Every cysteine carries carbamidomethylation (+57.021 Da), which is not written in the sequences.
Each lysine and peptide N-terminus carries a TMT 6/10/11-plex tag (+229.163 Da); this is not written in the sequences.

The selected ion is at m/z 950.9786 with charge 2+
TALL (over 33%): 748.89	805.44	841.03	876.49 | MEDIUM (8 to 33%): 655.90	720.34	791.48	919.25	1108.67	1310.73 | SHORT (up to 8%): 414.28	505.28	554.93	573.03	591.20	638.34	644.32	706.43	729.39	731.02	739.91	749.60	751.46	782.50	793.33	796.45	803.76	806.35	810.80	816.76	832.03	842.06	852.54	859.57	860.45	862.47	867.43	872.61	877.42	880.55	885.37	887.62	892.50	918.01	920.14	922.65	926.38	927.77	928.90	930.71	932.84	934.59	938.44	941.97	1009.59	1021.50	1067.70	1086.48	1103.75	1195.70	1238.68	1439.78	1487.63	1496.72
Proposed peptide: AISHLEEVSDEGIAAM (0.99)
Chemical formula: C78[13C]4H134N19[15N]O29S
Calculated mass: 1899.9451 Da
Mass error: -1.3 ppm
Explained intensity: 72%
Cleavages seen: 12 of 15
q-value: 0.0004
Measured neutral mass: 1899.943 Da
Identified fragments: {"706.43": "y7", "793.33": "y8", "892.50": "y9", "414.28": "b2", "751.46": "b5", "880.55": "b6", "1009.59": "b7", "1108.67": "b8", "1195.70": "b9", "1310.73": "b10", "655.90": "b10²⁺", "1439.78": "b11", "720.34": "b11²⁺", "748.89": "b12²⁺", "805.44": "b13²⁺", "841.03": "b14²⁺", "876.49": "b15²⁺", "862.47": "b6-H2O", "852.54": "a6", "941.97": "prec-H2O²⁺"}

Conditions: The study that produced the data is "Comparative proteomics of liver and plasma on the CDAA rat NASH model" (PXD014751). Biological source: Rattus norvegicus. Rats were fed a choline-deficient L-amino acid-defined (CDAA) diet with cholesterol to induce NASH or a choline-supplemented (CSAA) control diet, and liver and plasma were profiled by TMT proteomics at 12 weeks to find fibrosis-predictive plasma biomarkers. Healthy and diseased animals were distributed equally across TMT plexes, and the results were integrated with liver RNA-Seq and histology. Conditions of this sample: strain: Han Wistar (RjHan:WI); time: 12 weeks on diet; diet: CDAA and CSAA animals mixed in one TMT plex. Protein cleavage by trypsin. Instrument and fragmentation method: Orbitrap Fusion Lumos, CID. Expect fragment mass errors of up to 0.5 m/z.